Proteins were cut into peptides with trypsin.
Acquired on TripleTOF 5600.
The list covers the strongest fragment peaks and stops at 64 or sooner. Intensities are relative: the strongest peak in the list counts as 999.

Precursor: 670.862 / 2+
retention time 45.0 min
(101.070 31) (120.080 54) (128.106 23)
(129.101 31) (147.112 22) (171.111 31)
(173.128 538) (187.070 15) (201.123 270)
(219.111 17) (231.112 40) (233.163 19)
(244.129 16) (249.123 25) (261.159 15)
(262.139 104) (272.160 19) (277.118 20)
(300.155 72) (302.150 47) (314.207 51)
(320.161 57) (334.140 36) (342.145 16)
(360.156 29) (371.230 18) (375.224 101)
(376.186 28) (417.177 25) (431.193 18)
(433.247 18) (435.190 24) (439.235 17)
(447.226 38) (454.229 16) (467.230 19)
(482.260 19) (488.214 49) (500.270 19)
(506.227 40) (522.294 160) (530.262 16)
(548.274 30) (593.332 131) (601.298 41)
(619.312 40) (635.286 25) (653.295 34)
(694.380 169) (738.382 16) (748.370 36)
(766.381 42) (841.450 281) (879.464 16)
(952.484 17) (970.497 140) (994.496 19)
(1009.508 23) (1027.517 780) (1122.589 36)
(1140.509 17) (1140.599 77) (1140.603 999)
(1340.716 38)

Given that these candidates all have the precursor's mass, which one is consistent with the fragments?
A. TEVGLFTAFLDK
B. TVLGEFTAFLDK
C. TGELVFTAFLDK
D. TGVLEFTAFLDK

B

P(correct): 0.99
Peak annotations: 120.080 is Imm-F, 129.101 is y1-H2O, 147.112 is y1, 173.128 is a2, 201.123 is b2, 231.112 is int(FT-H2O), 233.163 is int(FL-CO), 244.129 is y2-H2O, 249.123 is int(FT), 261.159 is int(FL), 262.139 is y2, 277.118 is int(EF), 300.155 is int(LGE), 302.150 is int(FTA-H2O), 314.207 is b3, 320.161 is int(FTA), 334.140 is int(GEF), 371.230 is b4, 375.224 is y3, 376.186 is int(FLD), 433.247 is int(TAFL), 435.190 is int(GEFT), 447.226 is int(LGEF), 467.230 is int(FTAF), 482.260 is b5-H2O, 500.270 is b5, 522.294 is y4, 593.332 is y5, 694.380 is y6, 841.450 is y7, 952.484 is y8-H2O, 970.497 is y8, 1009.508 is y9-H2O, 1027.517 is y9, 1122.589 is y10-H2O, 1140.599 is y10, 1340.716 is p